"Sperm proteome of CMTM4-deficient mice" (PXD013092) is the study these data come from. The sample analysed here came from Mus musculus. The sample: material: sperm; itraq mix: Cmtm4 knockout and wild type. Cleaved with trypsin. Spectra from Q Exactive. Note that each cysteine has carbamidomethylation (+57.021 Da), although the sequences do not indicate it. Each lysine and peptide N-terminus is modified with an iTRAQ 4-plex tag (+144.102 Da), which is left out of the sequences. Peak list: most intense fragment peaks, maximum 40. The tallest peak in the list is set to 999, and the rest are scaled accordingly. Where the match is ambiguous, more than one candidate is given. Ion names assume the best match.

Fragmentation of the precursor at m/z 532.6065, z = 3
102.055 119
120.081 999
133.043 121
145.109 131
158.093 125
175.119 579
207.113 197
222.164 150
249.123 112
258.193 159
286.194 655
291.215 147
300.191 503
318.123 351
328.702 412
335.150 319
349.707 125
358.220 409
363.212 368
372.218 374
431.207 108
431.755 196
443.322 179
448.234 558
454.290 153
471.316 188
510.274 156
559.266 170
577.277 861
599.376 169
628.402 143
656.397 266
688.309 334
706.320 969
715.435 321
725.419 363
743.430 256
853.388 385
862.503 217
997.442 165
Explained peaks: 102.055 imm E; 120.081 imm F; 133.043 imm C(cam); 145.109 intact tag; 158.093 y1-NH3; 175.119 y1; 300.191 b4^2; 318.123 y2-NH3; 328.702 b5^2; 335.150 y2; 363.212 b6-H2O^2; 372.218 b6^2; 431.207 y3-NH3; 443.322 a3; 448.234 y3; 454.290 b3-NH3; 471.316 b3; 510.274 b8^2; 559.266 y4-H2O; 577.277 y4; 599.376 b4; 628.402 a5; 656.397 b5; 688.309 y5-H2O; 706.320 y5; 715.435 a6; 725.419 b6-H2O; 743.430 b6; 853.388 y6; 997.442 y8
Call: RGLQGSFEELCR 99%
Modified residues: only the fixed ones; Formula: C64[13C]3H110N21[15N]O21S; Monoisotopic mass: 1594.8008 Da; Precursor error: -1.9 ppm; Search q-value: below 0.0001; Neutral mass: 1594.798 Da; Residues whose order the peaks leave open: R1-L3